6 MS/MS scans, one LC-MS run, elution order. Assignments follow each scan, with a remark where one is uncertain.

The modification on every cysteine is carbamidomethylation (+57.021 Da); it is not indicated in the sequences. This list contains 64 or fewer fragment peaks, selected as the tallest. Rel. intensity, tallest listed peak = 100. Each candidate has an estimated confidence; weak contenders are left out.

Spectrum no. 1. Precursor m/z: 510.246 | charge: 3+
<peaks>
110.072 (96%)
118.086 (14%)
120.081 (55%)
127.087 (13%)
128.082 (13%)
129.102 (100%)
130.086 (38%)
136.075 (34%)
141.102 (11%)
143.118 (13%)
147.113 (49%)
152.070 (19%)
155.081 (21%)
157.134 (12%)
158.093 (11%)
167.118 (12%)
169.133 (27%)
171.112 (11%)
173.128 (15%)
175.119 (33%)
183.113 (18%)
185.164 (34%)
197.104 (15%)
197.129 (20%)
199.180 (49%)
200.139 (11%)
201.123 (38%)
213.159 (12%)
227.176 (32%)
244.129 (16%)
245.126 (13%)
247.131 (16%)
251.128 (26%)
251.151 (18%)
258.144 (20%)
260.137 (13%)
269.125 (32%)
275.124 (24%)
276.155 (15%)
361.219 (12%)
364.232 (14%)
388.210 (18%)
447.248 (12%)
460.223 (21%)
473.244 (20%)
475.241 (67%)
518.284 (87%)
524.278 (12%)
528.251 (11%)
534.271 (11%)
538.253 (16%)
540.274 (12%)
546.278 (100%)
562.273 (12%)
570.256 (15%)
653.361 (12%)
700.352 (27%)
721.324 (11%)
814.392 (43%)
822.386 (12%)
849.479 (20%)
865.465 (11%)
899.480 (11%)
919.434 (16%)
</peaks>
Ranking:
#1 GRFNAPGNIM[Dioxidation]YEK - 75%
Neutral mass: 1527.716 Da
Fragment annotation:
F immonium	120.081
y1-18	129.102
y1-17	130.086
Y immonium	136.075
y1	147.113
b2-17	197.104
y2-18	258.144
internal-PGN	269.125
y2	276.155
a4	447.248
b4	475.241
a5	518.284
b5	546.278
b7	700.352
b8	814.392

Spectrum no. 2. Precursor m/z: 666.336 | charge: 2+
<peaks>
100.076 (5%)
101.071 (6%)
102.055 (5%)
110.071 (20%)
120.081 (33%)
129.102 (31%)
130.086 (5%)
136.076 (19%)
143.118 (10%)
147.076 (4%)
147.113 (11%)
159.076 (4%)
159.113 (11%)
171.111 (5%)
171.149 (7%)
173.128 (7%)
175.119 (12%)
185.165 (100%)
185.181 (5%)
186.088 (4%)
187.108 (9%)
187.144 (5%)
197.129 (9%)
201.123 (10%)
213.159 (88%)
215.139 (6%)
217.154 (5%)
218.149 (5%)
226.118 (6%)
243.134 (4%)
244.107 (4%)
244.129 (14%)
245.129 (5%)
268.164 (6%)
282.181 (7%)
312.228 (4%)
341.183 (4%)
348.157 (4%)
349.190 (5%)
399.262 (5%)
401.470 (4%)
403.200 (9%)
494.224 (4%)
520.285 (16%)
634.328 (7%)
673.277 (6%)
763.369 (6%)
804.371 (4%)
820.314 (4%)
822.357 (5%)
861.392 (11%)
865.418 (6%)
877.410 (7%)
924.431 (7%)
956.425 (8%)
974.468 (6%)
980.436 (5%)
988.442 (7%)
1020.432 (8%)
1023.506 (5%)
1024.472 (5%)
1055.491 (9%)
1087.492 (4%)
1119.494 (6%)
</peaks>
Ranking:
#1 IVVSLM[Oxidation]YEM[Dioxidation]AK - 50%
Neutral mass: 1330.657 Da
Fragment annotation:
E immonium	102.055
y1-18	129.102
y1-17	130.086
Y immonium	136.076
y1	147.113
internal-VS-28	159.113
a2	185.165
internal-VS	187.108
y2-17	201.123
b2	213.159
y2	218.149
b3	312.228
internal-SLM[Oxidation]	348.157
b4	399.262
p-64^2	634.328
y5	673.277
y6	820.314
y8	1020.432
y9	1119.494

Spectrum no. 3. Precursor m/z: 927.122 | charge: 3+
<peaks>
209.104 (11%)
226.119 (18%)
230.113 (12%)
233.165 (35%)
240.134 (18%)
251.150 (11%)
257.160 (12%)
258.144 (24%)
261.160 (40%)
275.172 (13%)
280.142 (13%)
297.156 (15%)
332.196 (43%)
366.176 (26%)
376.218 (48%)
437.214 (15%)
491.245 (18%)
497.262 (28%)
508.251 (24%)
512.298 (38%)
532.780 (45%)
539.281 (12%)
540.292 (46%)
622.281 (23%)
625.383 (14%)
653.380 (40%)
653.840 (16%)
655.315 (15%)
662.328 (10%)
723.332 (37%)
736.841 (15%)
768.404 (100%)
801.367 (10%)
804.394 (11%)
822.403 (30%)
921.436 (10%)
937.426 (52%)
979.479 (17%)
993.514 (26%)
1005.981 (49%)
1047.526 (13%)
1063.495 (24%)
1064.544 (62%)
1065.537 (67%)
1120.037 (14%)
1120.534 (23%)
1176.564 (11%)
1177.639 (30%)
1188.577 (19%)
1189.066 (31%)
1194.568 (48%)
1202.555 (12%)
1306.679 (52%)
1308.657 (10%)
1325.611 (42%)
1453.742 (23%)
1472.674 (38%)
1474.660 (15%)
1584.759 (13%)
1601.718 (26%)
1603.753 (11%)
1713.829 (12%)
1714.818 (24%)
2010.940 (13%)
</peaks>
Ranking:
#1 LFAAHLDPQALEFMEKDVTMDTQK isolated at M+1 - 99%
Cleavages seen: 20 of 23
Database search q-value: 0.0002
From protein: Putative glycolate oxidase, subunit GlcD (HMP0721_1530, E6MHP5)
Neutral mass: 2778.344 Da (M+1 peak)
Fragment annotation:
internal-AH	209.104
internal-PQ	226.119
internal-TQ	230.113
a2	233.165
internal-HL	251.150
y2-18	257.160
y2-17	258.144
b2	261.160
y2	275.172
internal-AAH	280.142
internal-PQA	297.156
b3	332.196
internal-HLD	366.176
y3	376.218
internal-AHLD	437.214
y4	491.245
b9^2	497.262
a5	512.298
b10^2	532.780
internal-PQALE	539.281
b5	540.292
y5	622.281
a6	625.383
b6	653.380
b12^2	653.840
y6	723.332
y12^2	736.841
b7	768.404
y13^2	801.367
y7-18	804.394
y7	822.403
y8	937.426
b9	993.514
y17^2	1005.981
b10-17	1047.526
y18^2	1063.495
b10	1064.544
y9	1065.537
y19^2	1120.037
y19^2+i	1120.534
y10-18	1176.564
b11	1177.639
y20^2	1188.577
y10	1194.568
b12	1306.679
y11	1325.611
b13	1453.742
y12	1472.674
y13	1601.718
b15	1713.829
y14	1714.818
y17	2010.940

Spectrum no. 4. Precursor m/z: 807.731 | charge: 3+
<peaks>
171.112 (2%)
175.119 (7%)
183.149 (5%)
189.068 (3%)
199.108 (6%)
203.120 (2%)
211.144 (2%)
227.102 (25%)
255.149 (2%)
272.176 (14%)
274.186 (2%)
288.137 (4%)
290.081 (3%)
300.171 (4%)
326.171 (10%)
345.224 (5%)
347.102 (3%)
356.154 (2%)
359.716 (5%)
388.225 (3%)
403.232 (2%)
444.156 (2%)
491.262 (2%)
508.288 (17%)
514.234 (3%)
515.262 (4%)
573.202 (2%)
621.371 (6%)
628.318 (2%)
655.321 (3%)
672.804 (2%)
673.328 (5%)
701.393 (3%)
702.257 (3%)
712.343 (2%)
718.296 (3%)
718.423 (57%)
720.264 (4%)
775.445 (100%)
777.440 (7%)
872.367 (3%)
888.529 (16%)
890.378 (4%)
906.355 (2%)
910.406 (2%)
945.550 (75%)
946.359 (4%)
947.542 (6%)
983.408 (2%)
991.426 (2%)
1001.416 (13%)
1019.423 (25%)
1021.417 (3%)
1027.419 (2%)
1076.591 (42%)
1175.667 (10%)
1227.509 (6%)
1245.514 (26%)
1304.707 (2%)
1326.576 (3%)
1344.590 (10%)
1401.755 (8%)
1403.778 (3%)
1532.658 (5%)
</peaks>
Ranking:
#1 WIGGTSAGCEPEVMGLGPIYAVR isolated at M+1 - 98%
Cleavages seen: 17 of 22
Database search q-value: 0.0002
From protein: Acetyl-CoA acetyltransferase (HMP0721_1667, E6MHW2)
Neutral mass: 2420.171 Da (M+1 peak)
Fragment annotation:
internal-IG	171.112
y1	175.119
internal-PI-28	183.149
internal-MG	189.068
internal-EP-28	199.108
internal-PI	211.144
internal-EP	227.102
a2	272.176
y2	274.186
internal-VMG	288.137
internal-CE	290.081
b2	300.171
internal-PEV	326.171
y3	345.224
internal-GCE	347.102
y6^2	359.716
y7^2	388.225
internal-GCEP	444.156
y4-17	491.262
y4	508.288
internal-PEVMG	514.234
b5	515.262
y5	621.371
b7-18	655.321
b7	673.328
b8-18	712.343
y6	718.423
y7	775.445
b9-18	872.367
y8	888.529
b9	890.378
y9	945.550
a10	991.426
b10-18	1001.416
b10	1019.423
y10	1076.591
y11	1175.667
b12-18	1227.509
b12	1245.514
y12	1304.707
b13-18	1326.576
b13	1344.590
y13	1401.755
b15	1532.658

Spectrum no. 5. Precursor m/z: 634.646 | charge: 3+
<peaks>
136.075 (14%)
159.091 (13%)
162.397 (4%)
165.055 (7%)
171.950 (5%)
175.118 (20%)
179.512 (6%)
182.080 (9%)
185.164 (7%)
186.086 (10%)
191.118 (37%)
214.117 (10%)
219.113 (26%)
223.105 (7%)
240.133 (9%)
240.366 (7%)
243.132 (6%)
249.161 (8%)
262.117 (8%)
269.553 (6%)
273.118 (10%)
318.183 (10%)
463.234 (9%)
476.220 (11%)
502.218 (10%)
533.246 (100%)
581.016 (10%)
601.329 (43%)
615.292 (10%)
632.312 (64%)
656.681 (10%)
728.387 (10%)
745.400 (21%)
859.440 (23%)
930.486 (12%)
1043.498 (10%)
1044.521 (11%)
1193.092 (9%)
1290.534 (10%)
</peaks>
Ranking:
#1 AFVNFFMNANLVGWDR isolated at M+1 - 98%
Cleavages seen: 10 of 15
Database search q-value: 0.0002
From protein: Radical SAM domain protein (HMP0721_1723, E6MI18)
Neutral mass: 1900.916 Da (M+1 peak)
Fragment annotation:
W immonium	159.091
y1	175.118
internal-NA	186.086
a2	191.118
internal-VN	214.117
b2	219.113
internal-NF	262.117
y2-17	273.118
b3	318.183
y3	476.220
y4	533.246
y5-17	615.292
y5	632.312
y6	745.400
y7	859.440
y8	930.486
y9	1044.521

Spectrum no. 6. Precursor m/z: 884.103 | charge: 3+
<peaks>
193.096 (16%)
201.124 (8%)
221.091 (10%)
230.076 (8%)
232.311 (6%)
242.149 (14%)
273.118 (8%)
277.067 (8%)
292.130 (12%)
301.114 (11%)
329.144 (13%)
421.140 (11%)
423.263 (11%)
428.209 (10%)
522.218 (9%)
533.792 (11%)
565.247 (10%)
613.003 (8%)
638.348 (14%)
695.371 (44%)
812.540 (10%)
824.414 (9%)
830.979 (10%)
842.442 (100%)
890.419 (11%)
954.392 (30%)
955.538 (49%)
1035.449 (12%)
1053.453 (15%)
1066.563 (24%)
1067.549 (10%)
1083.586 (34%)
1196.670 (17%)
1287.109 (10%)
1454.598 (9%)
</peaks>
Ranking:
#1 GYASDM[Oxidation]ALEVVNDALQIFGGTGYLK isolated at M+2 - 80%
#2 GYASDM[Oxidation]ALEVVN[Deamidated]DALQIFGGTGYLK isolated at M+1 - 5%
The 1 Da shift has two readings: isotope or deamidation.
From protein: Rubredoxin (HMP0721_1891, E6MIQ6)
Neutral mass: 2649.287 Da (M+2 peak)
Fragment annotation (first sequence):
a2	193.096
b2	221.091
internal-ND	230.076
internal-LQ	242.149
internal-GGTG	273.118
b3	292.130
internal-NDA	301.114
internal-VND	329.144
internal-ASDM[Oxidation]	421.140
y3	423.263
y10-17^2	533.792
y6	638.348
y7	695.371
y8-18	824.414
y8	842.442
b9	954.392
y9	955.538
b10-18	1035.449
b10	1053.453
y10-17	1066.563
y10	1083.586
y11	1196.670
y24-18^2	1287.109

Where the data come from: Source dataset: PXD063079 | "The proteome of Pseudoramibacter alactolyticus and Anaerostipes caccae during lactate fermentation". The study covers Anaerostipes caccae and Pseudoramibacter alactolyticus. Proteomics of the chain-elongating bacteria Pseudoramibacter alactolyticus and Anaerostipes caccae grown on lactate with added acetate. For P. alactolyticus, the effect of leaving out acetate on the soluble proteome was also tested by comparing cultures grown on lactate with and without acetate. Experimental condition: material: cells; time: mid-exponential phase. Enzyme used for proteolysis: trypsin. Instrument: Q Exactive, HCD.